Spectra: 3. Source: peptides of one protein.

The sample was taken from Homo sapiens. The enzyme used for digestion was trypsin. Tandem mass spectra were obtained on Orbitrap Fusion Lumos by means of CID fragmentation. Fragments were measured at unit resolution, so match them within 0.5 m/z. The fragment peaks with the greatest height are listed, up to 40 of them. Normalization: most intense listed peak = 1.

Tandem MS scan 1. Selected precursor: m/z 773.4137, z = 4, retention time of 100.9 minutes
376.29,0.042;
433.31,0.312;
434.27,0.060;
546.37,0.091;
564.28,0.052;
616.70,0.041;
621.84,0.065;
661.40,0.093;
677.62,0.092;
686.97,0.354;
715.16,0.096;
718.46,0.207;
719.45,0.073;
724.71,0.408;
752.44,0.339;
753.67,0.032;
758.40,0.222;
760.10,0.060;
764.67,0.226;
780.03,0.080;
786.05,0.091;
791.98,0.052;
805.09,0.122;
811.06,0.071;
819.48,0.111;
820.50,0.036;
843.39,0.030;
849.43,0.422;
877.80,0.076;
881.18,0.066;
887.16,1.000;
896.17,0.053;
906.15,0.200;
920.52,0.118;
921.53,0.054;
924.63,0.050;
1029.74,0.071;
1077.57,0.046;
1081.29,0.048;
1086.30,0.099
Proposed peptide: [TMT6plex]-ALAPADLM[Oxidation]EHHSGSQGPLLTTGDLGK[TMT6plex]
Match probability: 99%
Ion assignments:
376.29	y1
433.31	y2
434.27	y2 isotope
546.37	y3
564.28	b4-H2O
661.40	y4
686.97	b18+++
715.16	y12++
718.46	y5
719.45	y5 isotope
724.71	b19+++
758.40	y13++ or b20+++
760.10	b12++
819.48	y6
820.50	y6 isotope
849.43	b23+++
887.16	b24+++ or b15-H2O++
896.17	b15++
906.15	b25+++
920.52	y7
921.53	y7 isotope
924.63	b16++
1029.74	b18++
1086.30	b19++

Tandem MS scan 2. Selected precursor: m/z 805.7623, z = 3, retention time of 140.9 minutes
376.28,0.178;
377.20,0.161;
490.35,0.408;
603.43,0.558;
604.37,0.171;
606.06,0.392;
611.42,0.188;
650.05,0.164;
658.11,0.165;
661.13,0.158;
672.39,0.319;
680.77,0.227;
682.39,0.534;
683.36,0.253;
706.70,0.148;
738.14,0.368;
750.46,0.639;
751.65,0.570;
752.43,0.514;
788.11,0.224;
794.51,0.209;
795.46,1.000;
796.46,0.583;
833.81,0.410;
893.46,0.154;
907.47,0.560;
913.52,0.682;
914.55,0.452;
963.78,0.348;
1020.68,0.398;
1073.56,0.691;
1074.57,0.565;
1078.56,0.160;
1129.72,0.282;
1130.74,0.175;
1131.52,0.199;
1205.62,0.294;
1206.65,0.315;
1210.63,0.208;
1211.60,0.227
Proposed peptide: [TMT6plex]-FYAALPGQQHC[Carbamidomethyl]YFLNK[TMT6plex]
Match probability: 99%
Ion assignments:
376.28	y1
490.35	y2
603.43	y3
604.37	y3 isotope
606.06	y7++
611.42	b3
682.39	b4
683.36	b4 isotope
750.46	y4
795.46	b5
796.46	b5 isotope
833.81	b12++
913.52	y5
914.55	y5 isotope
963.78	b14++
1020.68	b15++
1073.56	y6
1074.57	y6 isotope
1205.62	b9
1210.63	y7

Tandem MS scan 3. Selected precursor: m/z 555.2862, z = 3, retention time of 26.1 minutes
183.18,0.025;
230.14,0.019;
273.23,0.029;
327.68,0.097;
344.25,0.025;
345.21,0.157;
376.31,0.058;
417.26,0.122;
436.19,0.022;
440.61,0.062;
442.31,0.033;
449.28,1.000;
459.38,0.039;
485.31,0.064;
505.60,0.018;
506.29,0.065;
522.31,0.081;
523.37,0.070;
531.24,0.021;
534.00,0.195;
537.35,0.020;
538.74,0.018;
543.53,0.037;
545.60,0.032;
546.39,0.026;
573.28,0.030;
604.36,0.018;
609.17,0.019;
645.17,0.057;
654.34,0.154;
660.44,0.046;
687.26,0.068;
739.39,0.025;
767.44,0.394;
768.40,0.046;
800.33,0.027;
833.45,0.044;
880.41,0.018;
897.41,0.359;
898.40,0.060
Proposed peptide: [TMT6plex]-DPDPIPLNHNM[Oxidation]R
Match probability: 99%
Ion assignments:
327.68	b4++
344.25	y5++
345.21	b1
436.19	y3
442.31	b2
449.28	y7++
573.28	y4
654.34	b4
660.44	y11++
687.26	y5
739.39	a5
767.44	b5
768.40	b5 isotope
800.33	y6
897.41	y7
898.40	y7 isotope

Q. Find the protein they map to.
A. Mediator of RNA polymerase II transcription subunit 1 (MED1, Q15648).